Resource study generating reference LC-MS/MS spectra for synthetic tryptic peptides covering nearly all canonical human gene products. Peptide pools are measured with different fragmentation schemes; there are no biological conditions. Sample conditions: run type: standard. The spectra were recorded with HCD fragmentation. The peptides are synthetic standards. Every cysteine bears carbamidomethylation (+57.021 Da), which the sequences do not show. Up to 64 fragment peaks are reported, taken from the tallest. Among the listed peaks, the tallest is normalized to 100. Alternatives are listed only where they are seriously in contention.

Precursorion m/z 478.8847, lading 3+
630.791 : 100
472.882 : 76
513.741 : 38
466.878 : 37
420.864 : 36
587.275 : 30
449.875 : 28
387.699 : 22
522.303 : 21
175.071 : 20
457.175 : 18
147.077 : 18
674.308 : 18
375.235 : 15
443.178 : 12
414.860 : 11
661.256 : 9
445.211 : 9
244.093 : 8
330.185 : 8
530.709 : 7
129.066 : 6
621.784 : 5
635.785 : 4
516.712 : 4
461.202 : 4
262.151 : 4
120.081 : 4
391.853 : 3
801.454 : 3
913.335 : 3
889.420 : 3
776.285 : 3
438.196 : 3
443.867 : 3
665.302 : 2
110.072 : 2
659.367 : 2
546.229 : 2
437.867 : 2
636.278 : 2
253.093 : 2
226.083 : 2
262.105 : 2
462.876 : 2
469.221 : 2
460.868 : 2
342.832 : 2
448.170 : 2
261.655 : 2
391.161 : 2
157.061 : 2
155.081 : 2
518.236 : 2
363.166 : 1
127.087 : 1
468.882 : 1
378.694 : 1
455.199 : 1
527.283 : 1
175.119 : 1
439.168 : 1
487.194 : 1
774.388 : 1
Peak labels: y1 +R at 175.119 | y2 +S at 262.151 | y3 +L at 375.235 | y4 +F at 522.303 | y4++ at 261.655 | y5 +H at 659.367 | y5++ at 330.185 | y6 +D at 774.388 | y6++ at 387.699 | y7 +D at 889.420 | y7++ at 445.211 | y8++ +H at 513.741 | y9++ +F at 587.275 | y9+++ at 391.853 | y10++ +S at 630.791 | y10+++ at 420.864 | y11++ +S at 674.308 | y11+++ at 449.875 | b2 +SS at 175.071 | b3 +S at 262.105 | b5 +FH at 546.229 | b6 +D at 661.256 | b7 +D at 776.285 | b8 +H at 913.335 | b8++ at 457.175 | b9++ +F at 530.709 | y6-H2O++ at 378.694 | y10-H2O++ at 621.784 | y11-H2O++ at 665.302 | b2-H2O at 157.061 | b3-H2O at 244.093 | b4-H2O at 391.161 | b8-H2O++ at 448.170 | a2 at 147.077 | a5 at 518.236 | p-H2O+++ at 472.882 | HD internal at 253.093 | SFHD internal at 487.194 | immonium H at 110.072 | immonium F at 120.081
Plausible peptides:
#1 SSSFHDDHFLSR (confidence 0.99)
Formula: C62H87N19O21; Calculated mass: 1433.6324 Da; Precursor error: -0.1 ppm; Bonds covered: 11 of 11; Precursor neutral mass: 1433.632 Da